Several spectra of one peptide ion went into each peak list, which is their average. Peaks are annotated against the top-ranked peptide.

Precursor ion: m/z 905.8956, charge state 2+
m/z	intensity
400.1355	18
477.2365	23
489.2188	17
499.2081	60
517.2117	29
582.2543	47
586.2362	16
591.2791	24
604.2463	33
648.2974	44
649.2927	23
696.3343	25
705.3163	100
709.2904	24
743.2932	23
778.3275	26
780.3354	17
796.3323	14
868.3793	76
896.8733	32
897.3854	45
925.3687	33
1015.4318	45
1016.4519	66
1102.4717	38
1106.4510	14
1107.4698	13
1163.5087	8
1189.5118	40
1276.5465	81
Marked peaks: 477.2365 y5+ | 591.2791 y7+ +GG | 648.2974 y8+ +G | 705.3163 y9+ +G | 868.3793 y10+ +Y | 1102.4717 y12+ +SF | 1189.5118 y13+ +S | 1276.5465 y14+ +S | 709.2904 b8+ | 796.3323 b9+ +S | 1106.4510 b11+ +FY | 517.2117 b6-H2O+ | 604.2463 b7-H2O+ | 925.3687 b10-H2O+ | 896.8733 prec-H2O++ | 897.3854 prec-NH3++ | 649.2927 y8+ isotope | 1107.4698 b11+ isotope
Plausible peptides:
- SSSSSVSSSFYGGGGGGSTR: 90%
Mods: none
Molecular formula: C72H111N23O32
Matched intensity: 65%
Cleavages seen: 9 of 19

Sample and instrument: The sample is from Zea mays. Fragmentation by CID.